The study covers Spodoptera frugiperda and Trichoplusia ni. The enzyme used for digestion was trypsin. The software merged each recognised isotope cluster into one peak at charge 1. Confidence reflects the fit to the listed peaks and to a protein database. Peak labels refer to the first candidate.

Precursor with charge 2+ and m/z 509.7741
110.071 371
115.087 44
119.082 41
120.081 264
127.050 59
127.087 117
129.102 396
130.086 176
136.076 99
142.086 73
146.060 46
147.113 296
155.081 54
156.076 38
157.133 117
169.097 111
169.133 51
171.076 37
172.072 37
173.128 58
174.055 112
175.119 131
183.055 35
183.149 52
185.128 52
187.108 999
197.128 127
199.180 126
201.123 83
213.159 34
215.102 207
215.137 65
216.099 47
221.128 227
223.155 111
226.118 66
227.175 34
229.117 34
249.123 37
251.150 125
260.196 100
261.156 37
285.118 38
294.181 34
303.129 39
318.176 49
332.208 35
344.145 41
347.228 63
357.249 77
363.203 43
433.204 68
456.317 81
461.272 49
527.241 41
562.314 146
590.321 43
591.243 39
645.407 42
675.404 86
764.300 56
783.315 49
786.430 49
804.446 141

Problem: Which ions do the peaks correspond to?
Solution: 147.113: y1, 260.196: y2, 347.228: y3, 461.272: y4, 562.314: y5, 675.404: y6, 804.446: y7, 215.102: b2, 344.145: b3, 129.102: y1-H2O, 130.086: y1-NH3, 786.430: y7-H2O, 187.108: a2, 285.118: int. TNS-H2O, 303.129: int. TNS

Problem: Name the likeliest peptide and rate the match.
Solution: DVEITNSLK (prob. 0.99)

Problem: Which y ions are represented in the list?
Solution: y1, y2, y3, y4, y5, y6 and y7.